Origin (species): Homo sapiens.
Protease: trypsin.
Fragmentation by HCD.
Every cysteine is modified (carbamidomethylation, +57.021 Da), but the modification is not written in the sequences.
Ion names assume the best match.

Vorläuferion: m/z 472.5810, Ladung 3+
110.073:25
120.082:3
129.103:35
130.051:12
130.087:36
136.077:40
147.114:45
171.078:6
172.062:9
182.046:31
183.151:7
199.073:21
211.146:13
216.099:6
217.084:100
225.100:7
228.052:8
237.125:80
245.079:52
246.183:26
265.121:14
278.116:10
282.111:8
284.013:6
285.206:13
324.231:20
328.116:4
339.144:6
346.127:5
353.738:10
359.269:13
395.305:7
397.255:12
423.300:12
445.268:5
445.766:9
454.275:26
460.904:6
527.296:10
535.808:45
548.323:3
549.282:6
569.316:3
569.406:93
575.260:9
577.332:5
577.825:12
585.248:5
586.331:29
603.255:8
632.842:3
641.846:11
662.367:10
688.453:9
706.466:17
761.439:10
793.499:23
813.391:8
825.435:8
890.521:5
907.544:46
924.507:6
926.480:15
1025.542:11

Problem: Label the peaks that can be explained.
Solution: 110.073 (Imm-H), 129.103 (y1-H2O), 130.087 (y1-NH3), 136.077 (Imm-Y), 147.114 (y1), 183.151 (int(PL-CO)), 211.146 (int(PL)), 217.084 (a2), 225.100 (int(SH)), 228.052 (b2-NH3), 237.125 (int(TY-CO)), 245.079 (b2), 246.183 (y2), 265.121 (int(TY)), 278.116 (int(YN)), 285.206 (y5++), 324.231 (int(PLL)), 328.116 (b3-H2O), 339.144 (int(NSH)), 346.127 (b3), 353.738 (y6++), 359.269 (y3), 397.255 (y7++), 423.300 (int(PLLV)), 445.268 (y8-H2O++), 445.766 (y8-NH3++), 454.275 (y8++), 527.296 (y9-NH3++), 535.808 (y9++), 569.406 (y5), 577.332 (y10-H2O++), 586.331 (y10++), 641.846 (y11-H2O++), 706.466 (y6), 793.499 (y7), 890.521 (y8-NH3), 907.544 (y8)

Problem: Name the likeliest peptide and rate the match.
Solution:
1. N[+0.9840]ETYNSHPLLVK (99%)

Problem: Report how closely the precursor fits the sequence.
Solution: m/z (calc) = 472.5770; error = +8.4 ppm.

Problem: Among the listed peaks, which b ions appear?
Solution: b2 and b3.

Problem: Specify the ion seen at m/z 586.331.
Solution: m/z 586.331, ion y10++, the last 10 residues (TYNSHPLLVK), charge 2+.